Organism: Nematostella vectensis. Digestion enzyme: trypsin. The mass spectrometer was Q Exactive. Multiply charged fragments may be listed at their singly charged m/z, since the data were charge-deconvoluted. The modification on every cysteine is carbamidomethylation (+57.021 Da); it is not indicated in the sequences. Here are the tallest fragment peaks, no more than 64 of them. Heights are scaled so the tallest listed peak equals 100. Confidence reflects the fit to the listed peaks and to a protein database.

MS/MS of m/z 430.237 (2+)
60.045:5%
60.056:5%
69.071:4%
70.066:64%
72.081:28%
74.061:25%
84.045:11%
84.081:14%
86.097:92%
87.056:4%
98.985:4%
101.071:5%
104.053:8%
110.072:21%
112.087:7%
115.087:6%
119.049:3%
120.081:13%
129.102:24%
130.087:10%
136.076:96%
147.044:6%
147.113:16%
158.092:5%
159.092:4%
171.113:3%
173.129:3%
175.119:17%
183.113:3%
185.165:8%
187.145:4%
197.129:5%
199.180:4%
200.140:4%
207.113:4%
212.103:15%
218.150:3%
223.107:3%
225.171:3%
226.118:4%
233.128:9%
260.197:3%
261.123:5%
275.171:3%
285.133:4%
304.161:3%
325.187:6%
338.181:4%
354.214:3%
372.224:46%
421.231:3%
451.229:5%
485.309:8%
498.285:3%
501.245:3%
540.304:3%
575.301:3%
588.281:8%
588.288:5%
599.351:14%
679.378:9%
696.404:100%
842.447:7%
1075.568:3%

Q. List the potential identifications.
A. YPNIPGAK (near certain)

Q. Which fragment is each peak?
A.
mz,ion
70.07,imm P
84.08,imm K-NH3
86.10,imm L/I
87.06,imm N
129.10,y1-H2O
130.09,y1-NH3
136.08,imm Y
147.11,y1
200.14,y2-H2O
212.10,internal-PN
218.15,y2
226.12,internal-PGA
233.13,a2
261.12,b2
275.17,y3
325.19,internal-PNI
354.21,y4-H2O
372.22,y4
421.23,parent-H2O++
485.31,y5
599.35,y6
679.38,y7-NH3
696.40,y7

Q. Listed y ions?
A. y1, y2, y3, y4, y5, y6 and y7.